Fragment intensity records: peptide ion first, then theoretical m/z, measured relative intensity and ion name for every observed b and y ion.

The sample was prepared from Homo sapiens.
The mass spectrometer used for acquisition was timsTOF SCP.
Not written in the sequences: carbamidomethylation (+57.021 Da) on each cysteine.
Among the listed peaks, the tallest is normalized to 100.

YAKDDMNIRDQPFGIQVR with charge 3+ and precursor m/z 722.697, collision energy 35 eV
235.108 : 62.11 "b2"
274.187 : 31.57 "y2"
363.203 : 67.38 "b3"
478.230 : 45.26 "b4"
530.283 : 62.11 "y9++"
554.266 : 61.04 "b9++"
572.352 : 32.64 "y5"
593.257 : 34.74 "b5"
664.875 : 76.86 "y11++"
675.809 : 66.31 "b11++"
719.420 : 58.94 "y6"
721.897 : 9.47 "y12++"
724.335 : 51.56 "b12++"
787.417 : 77.88 "y13++"
797.870 : 42.11 "b13++"
816.473 : 65.28 "y7"
826.380 : 63.13 "b14++"
838.340 : 74.76 "b7"
844.930 : 82.13 "y14++"
902.444 : 47.36 "y15++"
944.531 : 41.06 "y8"
966.491 : 100.00 "y16++"
996.486 : 42.11 "b17++"
1215.659 : 22.11 "y10"

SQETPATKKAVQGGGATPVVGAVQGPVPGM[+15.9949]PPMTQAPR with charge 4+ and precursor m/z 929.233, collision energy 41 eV
272.172 : 48.49 "y2"
345.140 : 95.95 "b3"
446.188 : 61.62 "b4"
449.234 : 89.89 "y8++"
522.752 : 58.59 "y9++"
572.315 : 47.49 "y5"
599.789 : 94.97 "y11++"
635.344 : 79.79 "b12++"
697.850 : 100.00 "y13++"
726.360 : 61.62 "y14++"
756.394 : 50.49 "b16++"
800.408 : 46.46 "y7"
806.918 : 53.52 "b17++"
897.461 : 54.54 "y8"
904.979 : 24.24 "b19++"
954.513 : 74.76 "b20++"
1018.542 : 57.57 "b22++"
1132.106 : 25.24 "b24++"
1198.571 : 32.32 "y11"

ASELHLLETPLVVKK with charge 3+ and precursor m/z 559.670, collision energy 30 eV
237.176 : 74.12 "y4++"
269.635 : 63.38 "b5++"
275.208 : 43.75 "y2"
326.177 : 50.00 "b6++"
342.244 : 79.44 "y6++"
374.276 : 49.10 "y3"
392.768 : 74.12 "y7++"
401.203 : 34.81 "b4"
447.240 : 100.00 "b8++"
457.289 : 62.50 "y8++"
473.345 : 79.44 "y4"
497.764 : 38.40 "b9++"
538.262 : 81.25 "b5"
586.429 : 40.19 "y5"
638.903 : 79.44 "y11++"
651.346 : 64.31 "b6"
652.366 : 8.04 "b12++"
683.481 : 9.82 "y6"
759.966 : 39.28 "y13++"
764.430 : 99.12 "b7"
784.529 : 16.08 "y7"
803.482 : 67.87 "y14++"
893.473 : 42.85 "b8"
913.572 : 44.65 "y8"
994.520 : 37.50 "b9"
1139.740 : 42.85 "y10"

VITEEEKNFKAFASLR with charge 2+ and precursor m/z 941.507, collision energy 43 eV
288.203 : 76.61 "y2"
314.207 : 57.47 "b3"
375.235 : 59.57 "y3"
443.250 : 21.28 "b4"
446.272 : 38.31 "y4"
572.293 : 76.61 "b5"
593.341 : 36.18 "y5"
664.378 : 56.40 "y6"
701.335 : 100.00 "b6"
792.473 : 60.64 "y7"
939.541 : 65.97 "y8"
943.473 : 60.64 "b8"
1053.584 : 35.11 "y9"

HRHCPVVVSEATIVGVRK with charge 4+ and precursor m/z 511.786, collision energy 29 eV
296.132 : 58.69 "b4++"
394.193 : 85.11 "b6++"
431.226 : 64.45 "b3"
443.727 : 100.00 "b7++"
459.304 : 46.29 "y4"
493.261 : 69.43 "b8++"
536.777 : 25.61 "b9++"
558.372 : 25.61 "y5"
591.257 : 44.63 "b4"
601.298 : 47.92 "b10++"
636.817 : 52.88 "b11++"
671.456 : 25.61 "y6"
687.341 : 68.60 "b12++"
772.504 : 56.20 "y7"
787.378 : 36.35 "b6"
843.541 : 33.06 "y8"
886.446 : 19.01 "b7"
985.515 : 30.57 "b8"

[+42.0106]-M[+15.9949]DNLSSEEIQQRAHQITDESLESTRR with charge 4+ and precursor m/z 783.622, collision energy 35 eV
305.080 : 65.48 "b2"
381.217 : 31.86 "y6++"
419.123 : 100.00 "b3"
424.733 : 84.08 "y7++"
489.254 : 87.60 "y8++"
519.300 : 43.36 "y4"
532.207 : 75.24 "b4"
597.291 : 67.24 "y10++"
619.239 : 75.24 "b5"
848.458 : 44.24 "y7"
899.961 : 71.68 "y15++"
977.501 : 59.28 "y8"
1092.528 : 19.47 "y9"
1697.755 : 7.97 "b14"

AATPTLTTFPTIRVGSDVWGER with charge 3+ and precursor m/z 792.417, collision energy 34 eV
244.129 : 27.20 "b3"
442.230 : 98.39 "b5"
547.262 : 31.20 "y4"
555.314 : 44.80 "b6"
580.794 : 48.00 "y10++"
646.331 : 62.40 "y5"
656.361 : 36.01 "b7"
736.386 : 64.01 "y13++"
757.409 : 46.41 "b8"
764.430 : 49.61 "b15++"
809.920 : 100.00 "y14++"
848.390 : 19.20 "y7"
860.444 : 77.59 "y15++"
905.411 : 7.20 "y8"
910.968 : 55.18 "y16++"
967.510 : 72.02 "y17++"
1018.034 : 28.81 "y18++"
1066.560 : 96.78 "y19++"
1117.084 : 61.62 "y20++"